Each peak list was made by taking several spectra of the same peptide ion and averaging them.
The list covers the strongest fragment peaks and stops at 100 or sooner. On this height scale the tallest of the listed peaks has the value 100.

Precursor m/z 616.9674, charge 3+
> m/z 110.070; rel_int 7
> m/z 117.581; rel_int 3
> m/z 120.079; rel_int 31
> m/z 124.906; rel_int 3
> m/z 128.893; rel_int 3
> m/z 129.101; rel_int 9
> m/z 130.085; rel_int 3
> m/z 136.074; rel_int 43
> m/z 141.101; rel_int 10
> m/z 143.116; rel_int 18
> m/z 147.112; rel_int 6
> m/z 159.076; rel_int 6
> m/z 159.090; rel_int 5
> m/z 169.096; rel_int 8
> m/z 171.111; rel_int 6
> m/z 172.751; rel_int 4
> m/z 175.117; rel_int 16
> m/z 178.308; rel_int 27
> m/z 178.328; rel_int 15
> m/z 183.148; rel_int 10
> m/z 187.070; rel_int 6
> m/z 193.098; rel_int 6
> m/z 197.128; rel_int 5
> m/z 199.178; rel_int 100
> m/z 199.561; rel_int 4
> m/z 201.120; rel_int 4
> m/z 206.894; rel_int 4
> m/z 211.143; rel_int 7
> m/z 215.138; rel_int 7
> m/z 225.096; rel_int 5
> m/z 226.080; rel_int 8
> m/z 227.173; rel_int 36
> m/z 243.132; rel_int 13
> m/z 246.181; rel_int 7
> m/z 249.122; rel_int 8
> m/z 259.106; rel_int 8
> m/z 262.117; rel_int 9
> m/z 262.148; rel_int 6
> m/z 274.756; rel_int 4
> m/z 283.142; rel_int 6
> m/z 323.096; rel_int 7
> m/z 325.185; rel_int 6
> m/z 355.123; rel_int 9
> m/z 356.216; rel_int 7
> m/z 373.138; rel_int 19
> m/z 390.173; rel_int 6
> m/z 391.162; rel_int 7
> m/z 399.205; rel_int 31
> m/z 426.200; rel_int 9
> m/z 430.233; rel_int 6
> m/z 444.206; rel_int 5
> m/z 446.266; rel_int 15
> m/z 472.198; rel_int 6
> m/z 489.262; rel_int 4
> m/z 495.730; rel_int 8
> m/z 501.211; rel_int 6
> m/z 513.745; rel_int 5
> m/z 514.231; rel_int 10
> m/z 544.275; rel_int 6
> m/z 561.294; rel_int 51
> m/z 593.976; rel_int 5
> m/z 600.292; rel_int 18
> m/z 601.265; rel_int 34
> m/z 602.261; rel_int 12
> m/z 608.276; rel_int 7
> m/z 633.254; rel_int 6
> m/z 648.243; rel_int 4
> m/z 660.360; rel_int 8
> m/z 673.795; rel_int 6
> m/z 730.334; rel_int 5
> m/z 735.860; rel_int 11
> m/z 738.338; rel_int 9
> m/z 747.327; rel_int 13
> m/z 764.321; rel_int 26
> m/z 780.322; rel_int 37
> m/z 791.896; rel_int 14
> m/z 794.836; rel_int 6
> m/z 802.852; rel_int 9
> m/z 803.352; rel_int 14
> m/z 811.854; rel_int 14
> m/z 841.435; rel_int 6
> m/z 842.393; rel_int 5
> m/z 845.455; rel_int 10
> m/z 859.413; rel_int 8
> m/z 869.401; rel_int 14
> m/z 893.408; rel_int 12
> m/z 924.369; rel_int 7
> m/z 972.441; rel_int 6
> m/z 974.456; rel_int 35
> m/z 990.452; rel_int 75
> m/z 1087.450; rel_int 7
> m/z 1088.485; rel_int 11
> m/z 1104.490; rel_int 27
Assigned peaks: 175.117 is y1, 262.148 is y2, 399.205 is y3, 514.231 is y4, 601.265 is y5, 780.322 is y6, 893.408 is y7, 990.452 is y8, 495.730 is y8^2+, 1104.490 is y9, 673.795 is y11^2+, 747.327 is y12^2+, 811.854 is y13^2+, 227.173 is b2, 356.216 is b3, 859.413 is b7, 972.441 is y8-H2O, 1087.450 is y9-NH3, 608.276 is y10-NH3^2+, 738.338 is y12-H2O^2+, 802.852 is y13-H2O^2+, 803.352 is y13-NH3^2+, 600.292 is b5-NH3, 842.393 is b7-NH3, 199.178 is a2, 183.148 is internal PL-CO, 211.143 is internal PL, 215.138 is internal IE-CO, 225.096 is internal HS, 243.132 is internal IE, 262.117 is internal FN, 325.185 is internal NPL, 390.173 is internal FNQ, 391.162 is internal EFN, 110.070 is imm(H), 120.079 is imm(F), 136.074 is imm(Y), 602.261 is y5 M+1
Candidates: {"IIEFNQNPLY[+15.9949]SDHSR": "very high, 99%"}
Formula: C81H121N23O27
Monoisotopic mass: 1847.8802 Da
Matched intensity: 57%
Source protein: Soluble pyridine nucleotide transhydrogenase (sthA, P27306)
Organism: Escherichia coli
Order not fixed by the main ion series: N5-Q6

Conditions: Organism of origin: Escherichia coli. The spectra were recorded with HCD fragmentation.